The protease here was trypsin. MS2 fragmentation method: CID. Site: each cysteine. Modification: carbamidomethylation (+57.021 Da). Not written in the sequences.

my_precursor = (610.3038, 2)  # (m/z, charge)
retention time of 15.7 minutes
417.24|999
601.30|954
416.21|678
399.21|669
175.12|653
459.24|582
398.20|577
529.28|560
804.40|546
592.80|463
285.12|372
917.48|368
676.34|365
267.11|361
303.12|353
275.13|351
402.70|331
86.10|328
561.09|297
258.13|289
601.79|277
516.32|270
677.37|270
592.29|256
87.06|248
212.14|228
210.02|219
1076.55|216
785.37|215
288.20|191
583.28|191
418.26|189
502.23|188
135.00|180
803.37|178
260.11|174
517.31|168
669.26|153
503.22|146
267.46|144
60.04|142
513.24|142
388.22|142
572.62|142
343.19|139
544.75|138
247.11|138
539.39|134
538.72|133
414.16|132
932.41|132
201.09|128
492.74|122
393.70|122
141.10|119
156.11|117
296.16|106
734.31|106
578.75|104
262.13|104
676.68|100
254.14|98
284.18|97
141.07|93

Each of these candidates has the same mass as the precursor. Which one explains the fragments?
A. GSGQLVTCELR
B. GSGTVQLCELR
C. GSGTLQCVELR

Select C (GSGTLQCVELR).

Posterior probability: 99%
Interpreted peaks:
mz,ion
60.04,imm(S)
86.10,imm(L/I)
175.12,y(1)
275.13,a(4)
285.12,b(4)-H2O
288.20,y(2)
303.12,b(4)
388.22,a(5)
393.70,y(6)-H2O++
398.20,b(5)-H2O
402.70,y(6)++
416.21,b(5)
417.24,y(3)
459.24,y(7)++
502.23,internal CVEL
516.32,y(4)
529.28,y(9)-H2O++
601.30,precursor-H2O++
601.79,precursor-NH3++
676.34,y(5)
785.37,b(8)-H2O
803.37,b(8)
804.40,y(6)
917.48,y(7)
932.41,b(9)